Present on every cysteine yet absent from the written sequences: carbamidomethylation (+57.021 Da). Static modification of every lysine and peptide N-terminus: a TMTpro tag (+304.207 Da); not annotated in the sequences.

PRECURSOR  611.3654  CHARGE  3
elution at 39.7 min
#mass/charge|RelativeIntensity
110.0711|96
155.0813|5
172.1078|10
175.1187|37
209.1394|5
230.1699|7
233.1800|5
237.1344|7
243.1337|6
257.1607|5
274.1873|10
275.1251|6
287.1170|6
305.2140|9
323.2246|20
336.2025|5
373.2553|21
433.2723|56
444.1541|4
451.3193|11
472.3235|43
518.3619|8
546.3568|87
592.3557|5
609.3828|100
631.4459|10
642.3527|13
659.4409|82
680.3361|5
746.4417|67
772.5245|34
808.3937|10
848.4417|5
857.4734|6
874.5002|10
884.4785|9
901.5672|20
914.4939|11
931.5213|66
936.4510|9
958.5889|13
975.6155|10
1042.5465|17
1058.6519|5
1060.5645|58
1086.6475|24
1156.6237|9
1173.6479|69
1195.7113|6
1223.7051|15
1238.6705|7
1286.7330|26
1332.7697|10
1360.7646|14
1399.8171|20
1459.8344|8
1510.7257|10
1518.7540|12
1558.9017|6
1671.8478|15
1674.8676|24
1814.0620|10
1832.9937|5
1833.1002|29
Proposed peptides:
  QLILEGQHHVVVR, probability 0.99
Error: -0.5 ppm | Matched intensity: 82% | Cleavages seen: 12 of 12 | Organism: Rattus norvegicus
Peak identities: [(110.0711, "immonium H"), (175.1187, "y1"), (209.1394, "int. HV-CO"), (237.1344, "int. HV"), (243.1337, "int. LE"), (257.1607, "y2-NH3"), (274.1873, "y2"), (275.1251, "int. HH"), (305.2140, "cleaved tag"), (336.2025, "int. HVV"), (373.2553, "y3"), (433.2723, "b1"), (472.3235, "y4"), (518.3619, "a2"), (546.3568, "b2"), (592.3557, "y5-NH3"), (609.3828, "y5"), (631.4459, "a3"), (659.4409, "b3"), (746.4417, "y6"), (772.5245, "b4"), (857.4734, "y7-NH3"), (874.5002, "y7"), (901.5672, "b5"), (914.4939, "y8-NH3"), (931.5213, "y8"), (958.5889, "b6"), (1042.5465, "y9-H2O"), (1058.6519, "a7"), (1060.5645, "y9"), (1086.6475, "b7"), (1156.6237, "y10-NH3"), (1173.6479, "y10"), (1195.7113, "a8"), (1223.7051, "b8"), (1286.7330, "y11"), (1332.7697, "a9"), (1360.7646, "b9"), (1399.8171, "y12"), (1459.8344, "b10"), (1558.9017, "b11")]

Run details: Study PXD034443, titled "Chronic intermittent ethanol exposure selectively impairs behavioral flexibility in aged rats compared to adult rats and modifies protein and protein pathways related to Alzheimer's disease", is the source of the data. The sample was prepared from Rattus norvegicus. Conditions of this sample: material: hippocampus; time: aged (70 weeks old at start); tmt mix: ethanol gavage and water gavage rats; fraction: 17. The protein sample was treated with trypsin for digestion. Instrument | Q Exactive HF.